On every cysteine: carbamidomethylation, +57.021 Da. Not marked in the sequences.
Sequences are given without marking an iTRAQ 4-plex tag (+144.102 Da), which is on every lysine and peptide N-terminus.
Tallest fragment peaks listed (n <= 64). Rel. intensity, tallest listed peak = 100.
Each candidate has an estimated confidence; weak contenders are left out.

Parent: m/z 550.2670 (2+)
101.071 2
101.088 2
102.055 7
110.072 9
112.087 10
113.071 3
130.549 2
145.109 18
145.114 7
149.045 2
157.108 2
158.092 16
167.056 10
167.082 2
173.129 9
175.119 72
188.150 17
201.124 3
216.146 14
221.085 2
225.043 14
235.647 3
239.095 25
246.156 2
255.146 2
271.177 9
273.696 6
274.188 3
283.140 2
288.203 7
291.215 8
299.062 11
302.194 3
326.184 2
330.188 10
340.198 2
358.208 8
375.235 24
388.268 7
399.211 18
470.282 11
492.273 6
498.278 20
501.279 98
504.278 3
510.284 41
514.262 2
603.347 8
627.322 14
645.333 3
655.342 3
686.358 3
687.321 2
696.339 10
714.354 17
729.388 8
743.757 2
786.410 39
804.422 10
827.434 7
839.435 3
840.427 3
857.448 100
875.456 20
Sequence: AGGS[Phospho]VESLR, 99%
Modifications: phosphorylation on S4
Theoretical neutral mass: 1098.5192 Da
Precursor mass error: +0.2 ppm
Share of listed intensity explained: 57%
Taxon: Mus musculus
Precursor neutral mass: 1098.519 Da
Fragment assignments:
102.06  E immonium
112.09  R-NH3 immonium
145.11  whole tag
157.11  y1-H2O
158.09  y1-NH3
173.13  SL-CO internal
175.12  y1
188.15  a1
201.12  SL internal
216.15  b1
271.18  y2-NH3
288.20  y2
302.19  a3
330.19  b3
358.21  y3-NH3
375.24  y3
399.21  b4-H3PO4
498.28  b5-H3PO4
501.28  precursor-H3PO4++
504.28  y4
603.35  y5
627.32  b6-H3PO4
714.35  b7-H3PO4
729.39  y7-H3PO4
786.41  y8-H3PO4
827.43  b8-H3PO4

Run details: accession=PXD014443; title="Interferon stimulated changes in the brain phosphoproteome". Taxonomy: Mus musculus. Conditions of this sample: material: primary astrocytes; extract: singly phosphorylated peptides; fraction: 2. Peptides were produced with trypsin as the protease. Data acquired on Q Exactive.